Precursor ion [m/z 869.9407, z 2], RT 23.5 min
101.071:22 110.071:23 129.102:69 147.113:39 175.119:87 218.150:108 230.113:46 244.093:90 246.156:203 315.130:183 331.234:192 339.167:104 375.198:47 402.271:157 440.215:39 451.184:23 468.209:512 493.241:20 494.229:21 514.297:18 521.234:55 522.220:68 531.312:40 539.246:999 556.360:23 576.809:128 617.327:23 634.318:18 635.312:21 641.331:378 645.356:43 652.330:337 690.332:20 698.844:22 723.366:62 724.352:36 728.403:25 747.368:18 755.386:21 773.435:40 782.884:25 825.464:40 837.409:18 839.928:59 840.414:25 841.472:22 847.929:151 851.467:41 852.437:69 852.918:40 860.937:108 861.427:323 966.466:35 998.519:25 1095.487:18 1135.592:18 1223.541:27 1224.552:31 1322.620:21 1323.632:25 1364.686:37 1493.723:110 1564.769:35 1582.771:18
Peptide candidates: {"TQLDEHLERLEEAR": "near certain, 99%"}
Mods: none
Elemental formula: C72H119N23O27
Calculated monoisotopic mass: 1737.8646 Da
Share of listed intensity explained: 32%
Bond coverage: 10 of 13
Protein: Threonine--tRNA ligase (thrS, B2UMJ4)
Position in protein: 187-200
Protein's organism: Akkermansia muciniphila
Precursor neutral mass: 1737.867 Da
Labelled peaks:
101.071 22 imm. Q
110.071 23 imm. H
129.102 69 n/a
147.113 39 n/a
175.119 87 y1
218.150 108 n/a
230.113 46 b2
244.093 90 n/a
246.156 203 y2
315.130 183 n/a
331.234 192 n/a
339.167 104 n/a
375.198 47 y3
402.271 157 n/a
440.215 39 b4-18
451.184 23 n/a
468.209 512 n/a
493.241 20 n/a
494.229 21 n/a
514.297 18 n/a
521.234 55 n/a
522.220 68 n/a
531.312 40 n/a
539.246 999 n/a
556.360 23 n/a
576.809 128 y9(2+)
617.327 23 y5
634.318 18 n/a
635.312 21 n/a
641.331 378 y10(2+)
645.356 43 n/a
652.330 337 n/a
690.332 20 y11-17(2+)
698.844 22 y11(2+)
723.366 62 n/a
724.352 36 n/a
728.403 25 n/a
747.368 18 b12(2+)
755.386 21 y12(2+)
773.435 40 y6
782.884 25 b13(2+)
825.464 40 n/a
837.409 18 b7
839.928 59 n/a
840.414 25 n/a
841.472 22 n/a
847.929 151 n/a
851.467 41 n/a
852.437 69 n/a
852.918 40 n/a
860.937 108 precursor-18(2+)
861.427 323 precursor-17(2+)
966.466 35 n/a
998.519 25 y8-17
1095.487 18 n/a
1135.592 18 y9-17
1223.541 27 n/a
1224.552 31 n/a
1322.620 21 n/a
1323.632 25 n/a
1364.686 37 b11
1493.723 110 b12
1564.769 35 b13
1582.771 18 n/a

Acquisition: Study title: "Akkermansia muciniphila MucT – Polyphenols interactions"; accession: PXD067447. Sample origin: Akkermansia muciniphila ATCC BAA-835. The sample: strain: MucT (ATCC BAA-835); material: cells; medium: basal medium; treatment: vehicle control; time: 12 h. Cleavage enzyme: trypsin. Recorded with HCD fragmentation (instrument: Orbitrap Exploris 480).